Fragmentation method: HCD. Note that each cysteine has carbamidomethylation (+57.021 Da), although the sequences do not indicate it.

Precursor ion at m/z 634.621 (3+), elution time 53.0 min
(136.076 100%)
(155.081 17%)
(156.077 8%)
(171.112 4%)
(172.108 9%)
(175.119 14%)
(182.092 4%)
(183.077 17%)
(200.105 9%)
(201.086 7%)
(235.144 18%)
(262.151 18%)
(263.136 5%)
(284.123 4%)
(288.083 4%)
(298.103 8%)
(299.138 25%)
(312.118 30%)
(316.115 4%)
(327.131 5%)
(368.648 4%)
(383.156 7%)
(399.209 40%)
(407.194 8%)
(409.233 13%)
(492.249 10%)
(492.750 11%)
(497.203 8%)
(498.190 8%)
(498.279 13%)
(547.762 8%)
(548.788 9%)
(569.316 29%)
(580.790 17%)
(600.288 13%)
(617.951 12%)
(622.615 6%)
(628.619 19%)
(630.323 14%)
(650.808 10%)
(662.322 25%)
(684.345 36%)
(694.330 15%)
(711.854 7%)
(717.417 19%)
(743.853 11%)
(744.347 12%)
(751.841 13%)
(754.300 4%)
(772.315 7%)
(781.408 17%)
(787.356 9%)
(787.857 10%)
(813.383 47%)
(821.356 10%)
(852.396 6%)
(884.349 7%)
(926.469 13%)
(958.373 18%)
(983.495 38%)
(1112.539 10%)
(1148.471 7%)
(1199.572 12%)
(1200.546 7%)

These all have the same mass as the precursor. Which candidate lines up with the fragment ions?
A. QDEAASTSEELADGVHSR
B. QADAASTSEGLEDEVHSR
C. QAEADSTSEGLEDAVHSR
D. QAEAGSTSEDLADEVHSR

Choice C (QAEADSTSEGLEDAVHSR). Ion matches (b and y): 12 for A, 6 for B, 19 for C and 10 for D.

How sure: 0.99
Ion assignments: 813.383 [y(7)]; 399.209 [y(3)]; 983.495 [y(9)]; 684.345 [y(6)]; 312.118 [b(3)-NH3]; 569.316 [y(5)]; 628.619 [prec-H2O(3+)]; 262.151 [y(2)]; 958.373 [b(10)-H2O]; 183.077 [b(2)-NH3]; 694.330 [y(13)(2+)]; 175.119 [y(1)]; 600.288 [y(11)(2+)]; 926.469 [y(8)]; 751.841 [y(14)(2+)]; 498.279 [y(4)]; 1199.572 [y(11)]; 492.750 [y(9)(2+) 13C]; 650.808 [y(12)(2+)]; 492.249 [y(9)(2+)]; 1112.539 [y(10)]; 787.857 [y(15)(2+) 13C]; 200.105 [b(2)]; 172.108 [a(2)]; 787.356 [y(15)(2+)]; 547.762 [y(10)-H2O(2+)]; 497.203 [b(5)-H2O]; 298.103 [internal-EAD-H2O]; 407.194 [y(7)(2+)]; 498.190 [b(5)-NH3]; 383.156 [b(4)-NH3]; 201.086 [internal-AE]; 772.315 [b(8)-H2O]; 182.092 [b(2)-H2O]; 316.115 [internal-EAD]; 171.112 [internal-GL]